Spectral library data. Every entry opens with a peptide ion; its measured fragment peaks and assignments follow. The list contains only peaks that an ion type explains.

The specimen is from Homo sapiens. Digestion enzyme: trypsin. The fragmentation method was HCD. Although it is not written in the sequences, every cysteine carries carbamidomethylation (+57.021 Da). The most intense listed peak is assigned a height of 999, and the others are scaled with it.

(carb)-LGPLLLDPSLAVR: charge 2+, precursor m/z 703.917
(127.086 22) (internal GP-CO); (129.102 99) (a1); (155.081 78) (internal GP); (157.097 91) (b1); (175.118 78) (y1); (183.148 109) (internal PL-CO)
(199.180 39) (internal LL-CO); (201.122 17) (internal SL); (211.143 82) (internal PL); (214.117 19) (b2); (227.174 25) (internal LL); (268.164 181) (internal GPL)
(311.170 141) (b3); (324.227 51) (internal PLL); (345.222 22) (y3); (381.248 86) (internal GPLL); (396.259 102) (a4); (424.253 219) (b4)
(537.336 49) (b5); (552.338 22) (internal PLLLD); (597.367 48) (y11++); (617.361 23) (y12-NH3++); (624.377 18) (y6-H2O); (642.390 999) (y6)
(757.417 277) (y7); (870.499 452) (y8); (983.584 224) (y9); (1096.668 46) (y10); (1250.739 34) (y12)
Confidence: confident